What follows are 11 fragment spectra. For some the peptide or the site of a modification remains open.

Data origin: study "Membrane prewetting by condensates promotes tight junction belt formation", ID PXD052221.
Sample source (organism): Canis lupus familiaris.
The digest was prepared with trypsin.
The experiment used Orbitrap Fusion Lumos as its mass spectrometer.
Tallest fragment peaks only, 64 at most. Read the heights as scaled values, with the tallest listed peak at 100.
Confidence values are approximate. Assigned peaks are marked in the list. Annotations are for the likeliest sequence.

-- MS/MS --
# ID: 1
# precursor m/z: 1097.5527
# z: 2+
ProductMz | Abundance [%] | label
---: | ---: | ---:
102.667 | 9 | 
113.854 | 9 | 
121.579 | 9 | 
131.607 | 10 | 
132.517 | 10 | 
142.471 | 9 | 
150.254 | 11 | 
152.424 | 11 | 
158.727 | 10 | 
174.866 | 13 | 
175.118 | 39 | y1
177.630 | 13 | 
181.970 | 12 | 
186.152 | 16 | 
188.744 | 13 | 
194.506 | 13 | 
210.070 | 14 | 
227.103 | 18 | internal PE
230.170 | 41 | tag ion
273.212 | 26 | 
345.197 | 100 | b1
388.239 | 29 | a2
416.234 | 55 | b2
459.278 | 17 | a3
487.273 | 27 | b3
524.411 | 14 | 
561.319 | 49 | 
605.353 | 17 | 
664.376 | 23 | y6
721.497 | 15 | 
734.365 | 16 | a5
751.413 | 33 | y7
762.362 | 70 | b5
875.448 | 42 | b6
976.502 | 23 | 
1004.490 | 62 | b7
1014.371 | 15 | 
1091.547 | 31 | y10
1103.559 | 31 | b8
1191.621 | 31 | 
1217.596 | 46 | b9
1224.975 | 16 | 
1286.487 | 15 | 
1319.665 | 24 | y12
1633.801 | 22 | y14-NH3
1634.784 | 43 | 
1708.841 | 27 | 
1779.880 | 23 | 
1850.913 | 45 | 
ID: (tmt)-DAAGW(diox)LEVNPESGAIFTR
Estimated confidence: fairly high, 90%

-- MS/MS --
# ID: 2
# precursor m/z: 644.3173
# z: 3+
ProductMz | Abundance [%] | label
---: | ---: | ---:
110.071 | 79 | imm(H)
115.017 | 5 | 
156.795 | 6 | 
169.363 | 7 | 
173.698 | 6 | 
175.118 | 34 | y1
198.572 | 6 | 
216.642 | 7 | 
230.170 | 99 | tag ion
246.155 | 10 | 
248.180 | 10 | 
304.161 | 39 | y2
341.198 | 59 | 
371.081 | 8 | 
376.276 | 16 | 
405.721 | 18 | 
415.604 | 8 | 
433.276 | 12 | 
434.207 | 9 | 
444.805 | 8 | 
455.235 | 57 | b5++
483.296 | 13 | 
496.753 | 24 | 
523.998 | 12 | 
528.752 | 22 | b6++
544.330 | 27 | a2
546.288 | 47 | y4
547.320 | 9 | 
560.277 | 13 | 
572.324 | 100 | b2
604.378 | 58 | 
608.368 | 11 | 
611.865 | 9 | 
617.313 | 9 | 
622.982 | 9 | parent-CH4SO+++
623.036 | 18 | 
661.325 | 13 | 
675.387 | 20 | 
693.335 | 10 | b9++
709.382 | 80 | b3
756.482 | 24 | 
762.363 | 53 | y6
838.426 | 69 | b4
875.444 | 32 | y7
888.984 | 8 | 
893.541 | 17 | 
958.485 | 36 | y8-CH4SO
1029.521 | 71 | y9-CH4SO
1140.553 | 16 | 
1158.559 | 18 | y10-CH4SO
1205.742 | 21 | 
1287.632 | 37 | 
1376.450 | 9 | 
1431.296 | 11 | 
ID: (tmt)-NK(succ)HEAM(ox)ITDLEER
Estimated confidence: fairly high, 90%

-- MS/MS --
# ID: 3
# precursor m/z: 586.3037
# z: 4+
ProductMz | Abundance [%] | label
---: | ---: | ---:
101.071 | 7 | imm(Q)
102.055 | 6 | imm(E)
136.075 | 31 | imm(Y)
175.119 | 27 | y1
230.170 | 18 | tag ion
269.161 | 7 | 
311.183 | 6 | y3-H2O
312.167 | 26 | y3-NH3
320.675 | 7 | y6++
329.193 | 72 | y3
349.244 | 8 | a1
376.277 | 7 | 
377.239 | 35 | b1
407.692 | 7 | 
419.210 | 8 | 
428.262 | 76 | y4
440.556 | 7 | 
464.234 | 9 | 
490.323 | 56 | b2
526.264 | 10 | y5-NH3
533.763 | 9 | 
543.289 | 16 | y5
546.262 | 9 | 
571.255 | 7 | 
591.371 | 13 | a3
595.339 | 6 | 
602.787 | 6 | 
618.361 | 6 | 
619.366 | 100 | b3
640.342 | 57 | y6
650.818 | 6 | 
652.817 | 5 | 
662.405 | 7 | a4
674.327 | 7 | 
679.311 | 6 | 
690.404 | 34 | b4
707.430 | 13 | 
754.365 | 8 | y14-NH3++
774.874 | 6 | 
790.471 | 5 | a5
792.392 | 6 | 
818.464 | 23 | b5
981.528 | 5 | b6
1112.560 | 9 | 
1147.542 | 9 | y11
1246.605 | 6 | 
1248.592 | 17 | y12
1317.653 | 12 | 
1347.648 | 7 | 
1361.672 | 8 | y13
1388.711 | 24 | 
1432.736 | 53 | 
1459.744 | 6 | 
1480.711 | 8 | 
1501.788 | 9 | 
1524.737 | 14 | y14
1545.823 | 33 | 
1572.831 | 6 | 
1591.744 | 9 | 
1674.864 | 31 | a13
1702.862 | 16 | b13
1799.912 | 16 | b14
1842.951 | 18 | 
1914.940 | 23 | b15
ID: (tmt)-FLEAQYLTGGLIEPDVPGR + a calcium ion in place of two protons (+37.947 Da) (site open)
Estimated confidence: fairly high, 90%

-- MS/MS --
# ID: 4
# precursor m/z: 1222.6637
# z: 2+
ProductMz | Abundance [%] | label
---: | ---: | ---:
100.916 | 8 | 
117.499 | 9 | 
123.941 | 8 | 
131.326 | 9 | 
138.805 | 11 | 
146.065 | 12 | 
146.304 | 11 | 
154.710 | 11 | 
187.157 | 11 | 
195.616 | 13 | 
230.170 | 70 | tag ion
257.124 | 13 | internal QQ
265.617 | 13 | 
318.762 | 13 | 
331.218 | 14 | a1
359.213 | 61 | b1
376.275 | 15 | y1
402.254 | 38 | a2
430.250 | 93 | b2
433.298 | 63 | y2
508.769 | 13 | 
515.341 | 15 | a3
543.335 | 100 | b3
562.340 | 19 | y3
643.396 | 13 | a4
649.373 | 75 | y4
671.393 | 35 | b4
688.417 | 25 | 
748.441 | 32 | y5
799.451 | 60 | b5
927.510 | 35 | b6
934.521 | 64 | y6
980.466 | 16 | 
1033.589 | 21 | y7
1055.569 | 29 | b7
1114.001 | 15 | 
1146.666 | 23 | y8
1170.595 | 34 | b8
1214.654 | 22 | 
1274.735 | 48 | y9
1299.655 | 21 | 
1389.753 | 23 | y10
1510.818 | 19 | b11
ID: (tmt)-EAIQQQQN(deam)QLVWVSEGK(tmt)
Estimated confidence: high, 99%

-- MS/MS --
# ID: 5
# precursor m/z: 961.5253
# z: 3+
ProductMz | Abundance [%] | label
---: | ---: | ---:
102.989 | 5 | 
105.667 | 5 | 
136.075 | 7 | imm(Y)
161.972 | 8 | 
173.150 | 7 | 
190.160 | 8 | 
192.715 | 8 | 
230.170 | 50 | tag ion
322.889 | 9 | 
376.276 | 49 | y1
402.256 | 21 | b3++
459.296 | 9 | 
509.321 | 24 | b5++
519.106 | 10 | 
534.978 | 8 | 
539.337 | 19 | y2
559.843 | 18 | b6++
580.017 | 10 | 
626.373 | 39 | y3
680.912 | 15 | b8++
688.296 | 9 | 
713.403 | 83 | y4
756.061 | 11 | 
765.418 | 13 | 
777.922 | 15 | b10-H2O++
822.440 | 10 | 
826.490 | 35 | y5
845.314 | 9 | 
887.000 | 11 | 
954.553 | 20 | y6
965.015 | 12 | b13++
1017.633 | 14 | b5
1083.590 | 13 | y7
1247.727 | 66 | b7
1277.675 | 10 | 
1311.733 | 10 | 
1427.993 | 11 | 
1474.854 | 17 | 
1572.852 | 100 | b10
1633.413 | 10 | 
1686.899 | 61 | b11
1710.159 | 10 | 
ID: (tmt)-SK(tmt)ELTTEIDN(-nh3)NIEQISSYK(tmt)
Estimated confidence: low, 55%
Next best: (tmt)-SK(tmt)ELTTEIDNN(-nh3)IEQISSYK(tmt) (very low, 20%); other (very low, 25%)

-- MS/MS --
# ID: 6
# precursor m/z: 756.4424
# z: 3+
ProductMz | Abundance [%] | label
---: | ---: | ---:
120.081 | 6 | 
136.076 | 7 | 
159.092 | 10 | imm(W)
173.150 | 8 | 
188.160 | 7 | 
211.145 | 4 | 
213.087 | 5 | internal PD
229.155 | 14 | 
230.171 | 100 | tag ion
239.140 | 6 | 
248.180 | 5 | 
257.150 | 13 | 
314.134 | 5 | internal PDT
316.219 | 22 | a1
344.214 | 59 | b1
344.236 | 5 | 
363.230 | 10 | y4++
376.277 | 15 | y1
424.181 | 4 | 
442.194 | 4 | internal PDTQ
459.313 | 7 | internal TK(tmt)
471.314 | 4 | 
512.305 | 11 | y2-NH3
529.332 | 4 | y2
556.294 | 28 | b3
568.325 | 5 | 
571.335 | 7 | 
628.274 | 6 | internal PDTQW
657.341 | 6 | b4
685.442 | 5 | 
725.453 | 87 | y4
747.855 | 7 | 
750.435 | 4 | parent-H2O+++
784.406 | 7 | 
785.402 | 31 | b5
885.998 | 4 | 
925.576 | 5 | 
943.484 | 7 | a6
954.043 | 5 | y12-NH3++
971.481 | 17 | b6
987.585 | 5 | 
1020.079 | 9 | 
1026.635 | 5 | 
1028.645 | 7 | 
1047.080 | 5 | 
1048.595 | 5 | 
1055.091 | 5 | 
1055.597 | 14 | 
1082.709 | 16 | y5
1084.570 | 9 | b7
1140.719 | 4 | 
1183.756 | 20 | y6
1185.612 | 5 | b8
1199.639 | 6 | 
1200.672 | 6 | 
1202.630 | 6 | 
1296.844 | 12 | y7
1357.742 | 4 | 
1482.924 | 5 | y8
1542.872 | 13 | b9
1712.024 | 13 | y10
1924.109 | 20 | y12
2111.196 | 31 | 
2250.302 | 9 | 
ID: (tmt)-NPDTQWITK(tmt)PVH(ox)K(tmt)
Estimated confidence: medium, 70%
Next best: other (very low, 30%)

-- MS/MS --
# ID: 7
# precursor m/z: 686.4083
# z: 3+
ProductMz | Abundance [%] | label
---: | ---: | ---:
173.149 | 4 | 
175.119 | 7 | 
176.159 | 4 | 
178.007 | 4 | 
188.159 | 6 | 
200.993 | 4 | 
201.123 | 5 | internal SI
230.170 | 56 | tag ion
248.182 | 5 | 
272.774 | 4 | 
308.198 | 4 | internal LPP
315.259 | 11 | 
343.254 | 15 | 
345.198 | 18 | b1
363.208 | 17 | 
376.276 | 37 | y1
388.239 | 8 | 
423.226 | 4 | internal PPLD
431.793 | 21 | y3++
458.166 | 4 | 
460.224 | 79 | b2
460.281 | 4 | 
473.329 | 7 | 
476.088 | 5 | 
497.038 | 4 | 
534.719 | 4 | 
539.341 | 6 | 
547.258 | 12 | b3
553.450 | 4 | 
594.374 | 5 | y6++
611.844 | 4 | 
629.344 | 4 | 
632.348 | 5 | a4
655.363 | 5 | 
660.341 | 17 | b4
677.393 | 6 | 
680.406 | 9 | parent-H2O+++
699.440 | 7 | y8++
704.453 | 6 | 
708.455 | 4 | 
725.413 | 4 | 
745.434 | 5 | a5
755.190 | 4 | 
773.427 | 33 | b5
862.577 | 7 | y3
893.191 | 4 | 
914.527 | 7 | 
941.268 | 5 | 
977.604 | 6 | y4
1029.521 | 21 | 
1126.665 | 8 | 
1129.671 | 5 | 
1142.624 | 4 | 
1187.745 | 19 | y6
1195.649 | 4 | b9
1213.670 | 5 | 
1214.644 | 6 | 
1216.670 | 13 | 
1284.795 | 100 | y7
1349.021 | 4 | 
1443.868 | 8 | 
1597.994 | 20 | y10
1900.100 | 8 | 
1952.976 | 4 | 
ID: (tmt)-DN(deam)SILPPLDK(tmt)EK(tmt)
Estimated confidence: high, 99%

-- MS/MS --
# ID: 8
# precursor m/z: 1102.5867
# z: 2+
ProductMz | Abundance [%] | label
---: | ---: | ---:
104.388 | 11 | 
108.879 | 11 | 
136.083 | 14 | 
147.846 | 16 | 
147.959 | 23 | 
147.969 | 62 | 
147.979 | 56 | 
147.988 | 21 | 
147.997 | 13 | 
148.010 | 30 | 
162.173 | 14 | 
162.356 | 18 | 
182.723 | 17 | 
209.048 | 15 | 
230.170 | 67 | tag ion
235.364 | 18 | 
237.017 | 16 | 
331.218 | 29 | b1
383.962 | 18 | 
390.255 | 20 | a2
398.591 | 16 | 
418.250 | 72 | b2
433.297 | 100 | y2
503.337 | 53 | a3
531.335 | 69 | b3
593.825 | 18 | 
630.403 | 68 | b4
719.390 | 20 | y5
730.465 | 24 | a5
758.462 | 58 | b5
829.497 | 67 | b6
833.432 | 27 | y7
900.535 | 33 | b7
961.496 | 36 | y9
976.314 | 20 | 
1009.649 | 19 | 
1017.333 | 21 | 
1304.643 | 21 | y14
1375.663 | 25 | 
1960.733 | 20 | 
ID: (tmt)-TSIVQAAAGGGTGAGGGNN(deam)GK(tmt)
Estimated confidence: high, 98%

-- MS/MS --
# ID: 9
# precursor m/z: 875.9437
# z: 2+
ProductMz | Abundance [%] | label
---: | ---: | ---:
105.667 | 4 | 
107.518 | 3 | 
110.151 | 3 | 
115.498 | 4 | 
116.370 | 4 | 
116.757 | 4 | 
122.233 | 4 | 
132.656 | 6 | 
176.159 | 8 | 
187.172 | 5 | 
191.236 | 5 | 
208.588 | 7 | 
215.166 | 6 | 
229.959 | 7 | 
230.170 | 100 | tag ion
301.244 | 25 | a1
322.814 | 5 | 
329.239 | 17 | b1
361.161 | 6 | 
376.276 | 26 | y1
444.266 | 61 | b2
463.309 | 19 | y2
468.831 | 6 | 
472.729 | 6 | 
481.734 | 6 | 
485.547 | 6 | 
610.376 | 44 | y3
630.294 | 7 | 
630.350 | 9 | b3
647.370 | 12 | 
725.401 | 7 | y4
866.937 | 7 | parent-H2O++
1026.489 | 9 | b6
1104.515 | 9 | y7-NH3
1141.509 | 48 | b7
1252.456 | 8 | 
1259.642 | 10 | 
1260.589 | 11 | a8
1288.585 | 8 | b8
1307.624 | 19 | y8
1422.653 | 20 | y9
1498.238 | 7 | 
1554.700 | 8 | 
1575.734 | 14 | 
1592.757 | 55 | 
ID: (tmt)-VDWH(ox)ENDFSK(tmt)
Estimated confidence: medium, 70%
Next best: other (very low, 30%)

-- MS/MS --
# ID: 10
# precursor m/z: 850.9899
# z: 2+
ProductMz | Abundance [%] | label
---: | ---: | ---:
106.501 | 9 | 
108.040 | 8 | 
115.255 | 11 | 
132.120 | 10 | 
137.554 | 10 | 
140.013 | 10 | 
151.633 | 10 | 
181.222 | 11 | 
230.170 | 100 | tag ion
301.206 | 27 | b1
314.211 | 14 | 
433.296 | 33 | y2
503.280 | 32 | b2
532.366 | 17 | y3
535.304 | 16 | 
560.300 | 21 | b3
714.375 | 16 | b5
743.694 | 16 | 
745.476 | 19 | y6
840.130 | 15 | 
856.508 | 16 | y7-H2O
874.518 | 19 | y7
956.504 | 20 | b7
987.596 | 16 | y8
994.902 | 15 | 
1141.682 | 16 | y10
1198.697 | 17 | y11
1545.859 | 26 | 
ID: (tmt)-AW(ox)GPGLEGGVVGK(tmt)
Estimated confidence: fairly high, 90%

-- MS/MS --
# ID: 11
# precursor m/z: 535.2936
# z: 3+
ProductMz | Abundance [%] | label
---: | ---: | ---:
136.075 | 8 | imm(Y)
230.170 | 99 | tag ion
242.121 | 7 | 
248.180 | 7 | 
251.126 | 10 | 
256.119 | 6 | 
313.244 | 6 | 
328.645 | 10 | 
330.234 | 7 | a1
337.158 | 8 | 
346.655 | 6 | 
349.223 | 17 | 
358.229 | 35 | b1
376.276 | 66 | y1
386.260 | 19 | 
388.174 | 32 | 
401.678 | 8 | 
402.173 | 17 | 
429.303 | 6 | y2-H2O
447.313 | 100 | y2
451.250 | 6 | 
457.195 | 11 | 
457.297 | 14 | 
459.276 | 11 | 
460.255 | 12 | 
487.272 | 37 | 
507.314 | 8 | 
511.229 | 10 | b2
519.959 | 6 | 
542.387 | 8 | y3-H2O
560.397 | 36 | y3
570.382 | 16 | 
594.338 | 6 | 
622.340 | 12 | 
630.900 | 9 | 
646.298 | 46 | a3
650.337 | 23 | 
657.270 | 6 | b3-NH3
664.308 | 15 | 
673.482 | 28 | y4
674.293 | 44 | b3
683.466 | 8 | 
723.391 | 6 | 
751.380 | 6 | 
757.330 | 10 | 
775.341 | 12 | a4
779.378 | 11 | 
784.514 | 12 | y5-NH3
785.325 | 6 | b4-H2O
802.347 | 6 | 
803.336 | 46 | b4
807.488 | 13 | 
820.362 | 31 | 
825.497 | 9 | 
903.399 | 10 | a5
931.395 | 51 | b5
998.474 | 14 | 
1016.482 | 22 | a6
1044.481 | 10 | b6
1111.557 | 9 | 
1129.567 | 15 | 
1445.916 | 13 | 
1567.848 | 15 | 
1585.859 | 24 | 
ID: (tmt)-QEYEQLIAK(tmt) + an aluminium ion in place of three protons (+23.958 Da) (site open)
Estimated confidence: fairly high, 90%